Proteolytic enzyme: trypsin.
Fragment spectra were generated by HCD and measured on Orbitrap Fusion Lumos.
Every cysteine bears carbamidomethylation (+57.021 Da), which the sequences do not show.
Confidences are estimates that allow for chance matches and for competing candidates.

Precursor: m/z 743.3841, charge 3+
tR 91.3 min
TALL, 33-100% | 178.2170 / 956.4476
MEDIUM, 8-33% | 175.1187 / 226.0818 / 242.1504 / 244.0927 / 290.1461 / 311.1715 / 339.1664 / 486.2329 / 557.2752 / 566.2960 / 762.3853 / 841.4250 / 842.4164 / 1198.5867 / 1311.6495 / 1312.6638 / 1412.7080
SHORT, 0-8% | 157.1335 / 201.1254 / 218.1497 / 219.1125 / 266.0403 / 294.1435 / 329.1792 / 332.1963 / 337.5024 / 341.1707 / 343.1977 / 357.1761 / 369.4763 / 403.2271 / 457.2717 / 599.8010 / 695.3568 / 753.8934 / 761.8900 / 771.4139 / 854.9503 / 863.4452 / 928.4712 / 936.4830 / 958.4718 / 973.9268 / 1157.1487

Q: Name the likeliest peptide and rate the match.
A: ENIFAIQTLK[GG]DFQYIDR
Confidence: 99%

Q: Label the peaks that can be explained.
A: [(956.4476, "y7"), (244.0927, "b2"), (1198.5867, "y8"), (1412.7080, "y10"), (762.3853, "y11-NH3(2+)"), (841.4250, "y6"), (566.2960, "y4"), (226.0818, "b2-H2O"), (339.1664, "b3-H2O"), (175.1187, "y1"), (1312.6638, "y9 M+1"), (1311.6495, "y9"), (486.2329, "b4-H2O"), (290.1461, "y2"), (557.2752, "b5-H2O"), (242.1504, "internal-IQ"), (332.1963, "internal-IFA"), (599.8010, "y8(2+)"), (761.8900, "y11-H2O(2+)"), (936.4830, "y14(2+)"), (403.2271, "y3"), (329.1792, "a3"), (357.1761, "b3"), (219.1125, "internal-FA"), (343.1977, "internal-IQT")]